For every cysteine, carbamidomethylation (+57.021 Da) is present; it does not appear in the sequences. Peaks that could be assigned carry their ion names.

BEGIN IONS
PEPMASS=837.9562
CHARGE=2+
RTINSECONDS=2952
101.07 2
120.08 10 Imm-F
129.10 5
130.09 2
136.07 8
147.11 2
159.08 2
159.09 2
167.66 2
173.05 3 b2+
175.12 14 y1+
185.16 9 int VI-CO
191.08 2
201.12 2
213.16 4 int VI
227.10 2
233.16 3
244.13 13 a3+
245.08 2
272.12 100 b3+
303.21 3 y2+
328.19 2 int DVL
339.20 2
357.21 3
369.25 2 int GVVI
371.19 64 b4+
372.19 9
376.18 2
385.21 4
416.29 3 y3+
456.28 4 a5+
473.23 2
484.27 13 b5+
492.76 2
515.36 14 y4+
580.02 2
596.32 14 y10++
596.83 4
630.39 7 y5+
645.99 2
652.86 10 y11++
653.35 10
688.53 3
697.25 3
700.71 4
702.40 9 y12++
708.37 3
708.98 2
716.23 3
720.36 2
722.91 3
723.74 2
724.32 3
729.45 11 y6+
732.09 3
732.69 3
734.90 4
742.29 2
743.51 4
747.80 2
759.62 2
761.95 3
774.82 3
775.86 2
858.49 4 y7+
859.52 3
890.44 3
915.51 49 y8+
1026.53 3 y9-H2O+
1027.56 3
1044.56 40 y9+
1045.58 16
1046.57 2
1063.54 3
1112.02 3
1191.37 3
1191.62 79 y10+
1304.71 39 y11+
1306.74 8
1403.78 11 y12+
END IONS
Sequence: DGVVIFEGEVDVLKR - 99%
Elemental formula: C75H123N19O24; Precursor error: -0.6 ppm

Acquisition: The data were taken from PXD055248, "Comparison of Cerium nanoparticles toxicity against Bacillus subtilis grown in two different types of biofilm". The sample material stems from Bacillus subtilis. The sample: strain: NCIB3610. Digestion enzyme: trypsin. Instrument | Q Exactive.